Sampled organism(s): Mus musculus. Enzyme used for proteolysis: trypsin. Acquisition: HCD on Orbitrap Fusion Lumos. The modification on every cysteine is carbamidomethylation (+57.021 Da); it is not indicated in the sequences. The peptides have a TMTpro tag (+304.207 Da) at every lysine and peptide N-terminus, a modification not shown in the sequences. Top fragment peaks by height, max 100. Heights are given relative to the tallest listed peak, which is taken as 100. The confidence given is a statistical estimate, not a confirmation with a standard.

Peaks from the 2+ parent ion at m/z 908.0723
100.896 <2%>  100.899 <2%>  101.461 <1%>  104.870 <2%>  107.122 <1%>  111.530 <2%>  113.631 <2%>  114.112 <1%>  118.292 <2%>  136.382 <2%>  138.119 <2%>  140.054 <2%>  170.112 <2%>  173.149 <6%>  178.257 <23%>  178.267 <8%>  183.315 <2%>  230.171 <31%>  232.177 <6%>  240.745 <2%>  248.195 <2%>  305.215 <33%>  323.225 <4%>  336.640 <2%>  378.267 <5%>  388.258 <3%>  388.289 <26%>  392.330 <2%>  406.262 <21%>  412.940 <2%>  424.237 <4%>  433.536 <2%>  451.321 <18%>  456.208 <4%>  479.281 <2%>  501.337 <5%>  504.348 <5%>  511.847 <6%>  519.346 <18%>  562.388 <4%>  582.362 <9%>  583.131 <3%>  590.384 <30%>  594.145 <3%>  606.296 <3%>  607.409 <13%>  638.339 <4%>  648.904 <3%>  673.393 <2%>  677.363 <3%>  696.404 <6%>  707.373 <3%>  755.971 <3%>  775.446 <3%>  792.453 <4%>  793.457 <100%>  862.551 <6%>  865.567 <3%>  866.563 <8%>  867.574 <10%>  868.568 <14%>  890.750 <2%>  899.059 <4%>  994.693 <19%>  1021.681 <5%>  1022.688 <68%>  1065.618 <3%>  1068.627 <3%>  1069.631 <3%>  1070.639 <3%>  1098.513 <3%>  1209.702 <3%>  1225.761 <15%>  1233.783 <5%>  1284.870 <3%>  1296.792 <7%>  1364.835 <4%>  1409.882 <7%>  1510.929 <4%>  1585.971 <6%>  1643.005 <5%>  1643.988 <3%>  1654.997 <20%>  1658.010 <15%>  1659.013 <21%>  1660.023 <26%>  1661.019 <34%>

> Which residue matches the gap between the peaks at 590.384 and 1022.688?
Taking the difference yields 432.304, in agreement with lysine (K) with a TMTpro tag, residue mass 432.302.

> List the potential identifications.
- TLAKPNMK, probability 0.99

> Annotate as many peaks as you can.
305.215 is tag ion, 378.267 is a(1), 406.262 is b(1), 451.321 is y(1), 501.337 is b(2)-H2O, 504.348 is internal AK, 511.847 is b(4)²⁺, 519.346 is b(2), 562.388 is a(3), 582.362 is y(2), 590.384 is b(3), 648.904 is y(6)²⁺, 696.404 is y(3), 775.446 is y(4)-H2O, 793.457 is y(4), 899.059 is parent-H2O²⁺, 994.693 is a(4), 1022.688 is b(4), 1225.761 is y(5), 1233.783 is b(6), 1296.792 is y(6), 1364.835 is b(7), 1409.882 is y(7)

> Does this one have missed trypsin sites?
Count: 0.

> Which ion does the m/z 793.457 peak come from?
m/z 793.457 is labelled y(4), which refers to the last 4 residues (PNMK), charge 1+.